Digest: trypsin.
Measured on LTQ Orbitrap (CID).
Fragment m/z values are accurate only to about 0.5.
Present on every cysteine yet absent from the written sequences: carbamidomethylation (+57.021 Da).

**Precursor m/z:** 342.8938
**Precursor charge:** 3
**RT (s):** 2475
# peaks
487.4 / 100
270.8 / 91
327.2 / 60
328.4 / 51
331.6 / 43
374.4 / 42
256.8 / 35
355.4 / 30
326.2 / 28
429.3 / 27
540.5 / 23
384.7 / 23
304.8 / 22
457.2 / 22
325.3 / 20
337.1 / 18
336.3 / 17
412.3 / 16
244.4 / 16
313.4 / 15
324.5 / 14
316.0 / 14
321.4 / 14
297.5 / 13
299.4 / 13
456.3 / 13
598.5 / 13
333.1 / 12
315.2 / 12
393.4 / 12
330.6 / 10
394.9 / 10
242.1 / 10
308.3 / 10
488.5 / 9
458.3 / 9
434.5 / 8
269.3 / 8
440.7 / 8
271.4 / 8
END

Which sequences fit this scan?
{"KLIGQLNLK": 0.99}

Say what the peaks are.
y3 +NLK = 374.4, y4 +L = 487.4, y4 2+ = 244.4, y5 2+ +Q = 308.3, y7 2+ +IG = 393.4, b3 +KLI = 355.4, b4 +G = 412.3, b5 +Q = 540.5, b5 2+ = 270.8, b6 2+ or a3 = 327.2, y4 isotope = 488.5

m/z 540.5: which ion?
Ion: b5. m/z: 540.5. Corresponds to the first 5 residues (KLIGQ), charge 1+.

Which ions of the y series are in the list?
y3, y4, y5 and y7.

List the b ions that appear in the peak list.
b3, b4 and b5.

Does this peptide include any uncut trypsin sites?
Uncut after K1; total 1.